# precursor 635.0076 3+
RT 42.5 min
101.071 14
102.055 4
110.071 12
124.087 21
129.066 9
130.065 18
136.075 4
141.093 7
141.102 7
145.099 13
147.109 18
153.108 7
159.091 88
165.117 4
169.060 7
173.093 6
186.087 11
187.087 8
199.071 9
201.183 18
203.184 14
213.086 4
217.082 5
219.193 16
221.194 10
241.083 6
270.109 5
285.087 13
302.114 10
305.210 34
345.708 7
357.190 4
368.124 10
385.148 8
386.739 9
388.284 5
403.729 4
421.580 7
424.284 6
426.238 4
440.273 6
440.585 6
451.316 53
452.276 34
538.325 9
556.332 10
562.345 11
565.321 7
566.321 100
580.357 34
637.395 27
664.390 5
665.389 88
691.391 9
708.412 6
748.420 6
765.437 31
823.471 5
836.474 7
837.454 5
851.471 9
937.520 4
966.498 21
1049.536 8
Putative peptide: (+304.21)-FNVWDTAGQEK(+304.21) (confidence 0.99)
PTMs: an iTRAQ 8-plex tag on the N-terminus and an iTRAQ 8-plex tag on K11; Formula: C72[13C]14H131N21[15N]2O25; Monoisotopic mass: 1902.0097 Da; Share of listed intensity explained: 68%; Bond coverage: 10 of 10; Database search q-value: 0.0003; Precursor neutral mass: 1902.001 Da; Order taken from the database: none
Annotated peaks: 451.316 is y1, 580.357 is y2, 708.412 is y3, 765.437 is y4, 836.474 is y5, 937.520 is y6, 452.276 is b1, 566.321 is b2, 665.389 is b3, 851.471 is b4, 966.498 is b5, 562.345 is y2-H2O, 691.391 is y3-NH3, 345.708 is y3-H2O++, 1049.536 is b6-H2O, 424.284 is a1, 538.325 is a2, 637.395 is a3, 823.471 is a4, 129.066 is internal AG, 173.093 is internal TA, 186.087 is internal GQ, 199.071 is internal DT-H2O, 217.082 is internal DT, 302.114 is internal WD, 101.071 is imm. Q, 102.055 is imm. E, 159.091 is imm. W, 305.210 is cleaved tag

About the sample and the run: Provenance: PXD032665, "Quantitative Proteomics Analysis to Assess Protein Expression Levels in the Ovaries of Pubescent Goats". Species: Capra hircus. Conditions of this sample: strain: Anhui white goat; material: ovary; itraq mix: prepubertal and pubertal ovaries. Enzymatic digestion was performed using trypsin. Instrument used: Q Exactive HF.